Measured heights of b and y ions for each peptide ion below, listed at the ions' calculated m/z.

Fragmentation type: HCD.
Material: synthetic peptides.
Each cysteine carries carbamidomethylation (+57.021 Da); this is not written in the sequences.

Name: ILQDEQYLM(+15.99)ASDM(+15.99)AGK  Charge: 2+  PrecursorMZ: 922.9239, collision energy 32
147.113   21 y1 / 204.134   35 y2 / 227.175   80 b2 / 275.171   35 y3 /
355.234   30 b3 / 422.207   55 y4 / 470.261   17 b4 / 537.234   29 y5 /
599.304   16 b5 / 624.266   80 y6 / 695.303   100 y7 / 727.362   19 b6 /
842.338   61 y8 / 890.425   17 b7 / 955.422   86 y9 / 1118.486   73 y10 /
1246.544   32 y11 / 1490.614   26 y13

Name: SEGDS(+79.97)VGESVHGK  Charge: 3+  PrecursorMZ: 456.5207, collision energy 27
147.113   37 y1 / 204.134   30 y2 / 217.082   67 b2 / 264.150   8 y5²⁺ /
274.103   6 b3 / 341.193   30 y3 / 357.182   26 y7²⁺ / 406.717   12 y8²⁺ /
440.262   7 y4 / 490.216   17 y9²⁺ / 576.240   48 y11²⁺ / 656.336   29 y6 /
713.358   100 y7 / 812.426   17 y8

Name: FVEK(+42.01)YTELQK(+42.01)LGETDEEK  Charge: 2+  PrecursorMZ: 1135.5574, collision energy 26
247.144   8 b2 / 520.225   10 y4 / 546.292   33 b4 / 621.273   34 y5 /
709.356   29 b5 / 807.337   100 y7 / 810.403   9 b6 / 920.421   65 y8 /
939.446   9 b7 / 1052.530   28 b8 / 1090.526   62 y9 / 1180.589   11 b9 /
1218.585   34 y10 / 1331.669   45 y11 / 1460.712   11 y12 / 1561.759   52 y13 /
1724.823   17 y14

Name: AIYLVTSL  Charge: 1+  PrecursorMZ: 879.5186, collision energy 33
185.128   14 b2 / 219.134   5 y2 / 320.182   4 y3 / 348.192   100 b3 /
461.276   33 b4 / 560.344   6 b5 / 661.392   3 b6